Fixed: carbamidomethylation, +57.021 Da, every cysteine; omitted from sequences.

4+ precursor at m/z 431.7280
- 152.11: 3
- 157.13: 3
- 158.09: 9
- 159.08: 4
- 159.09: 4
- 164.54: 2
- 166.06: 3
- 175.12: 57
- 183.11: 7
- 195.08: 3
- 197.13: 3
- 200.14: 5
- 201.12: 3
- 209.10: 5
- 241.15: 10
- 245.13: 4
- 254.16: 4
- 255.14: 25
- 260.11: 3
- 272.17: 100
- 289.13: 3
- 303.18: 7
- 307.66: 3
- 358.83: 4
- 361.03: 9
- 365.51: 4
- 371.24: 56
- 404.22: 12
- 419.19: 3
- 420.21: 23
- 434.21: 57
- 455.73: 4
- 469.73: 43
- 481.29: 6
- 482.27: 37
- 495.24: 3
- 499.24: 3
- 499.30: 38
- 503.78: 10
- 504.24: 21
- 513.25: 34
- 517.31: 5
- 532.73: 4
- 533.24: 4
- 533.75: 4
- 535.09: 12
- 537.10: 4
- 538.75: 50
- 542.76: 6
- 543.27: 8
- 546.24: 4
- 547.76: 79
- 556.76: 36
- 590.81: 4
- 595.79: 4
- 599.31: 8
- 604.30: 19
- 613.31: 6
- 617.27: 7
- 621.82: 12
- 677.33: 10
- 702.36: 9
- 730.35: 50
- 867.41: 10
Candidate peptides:
1) MREEALHASSLQVPR (prob. 0.99)
Mass error: -0.4 ppm
Intensity explained: 75%
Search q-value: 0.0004
Neutral mass: 1722.883 Da
What each peak is: 272.17 [y_2] | 547.76 [b_10-H2O^2] | 434.21 [b_7^2] | 175.12 [y_1] | 371.24 [y_3] | 730.35 [b_6] | 469.73 [b_8^2] | 499.30 [y_4] | 482.27 [y_4-NH3] | 556.76 [b_10^2] | 513.25 [b_9^2] | 255.14 [y_2-NH3] | 504.24 [b_9-H2O^2] | 604.30 [b_11-H2O^2] | 867.41 [b_7] | 677.33 [b_12^2] | 702.36 [a_6] | 158.09 [y_1-NH3] | 183.11 [internal SL-H2O] | 617.27 [b_5] | 481.29 [y_4-H2O] | 613.31 [b_11^2] | 209.10 [b_3^2] | 546.24 [b_4] | 254.16 [y_2-H2O] | 159.08 [internal AS] | 201.12 [internal SL] | 197.13 [internal VP]

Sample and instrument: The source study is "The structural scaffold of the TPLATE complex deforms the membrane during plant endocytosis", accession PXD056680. The sample analysed here came from Arabidopsis thaliana. Protein cleavage by trypsin.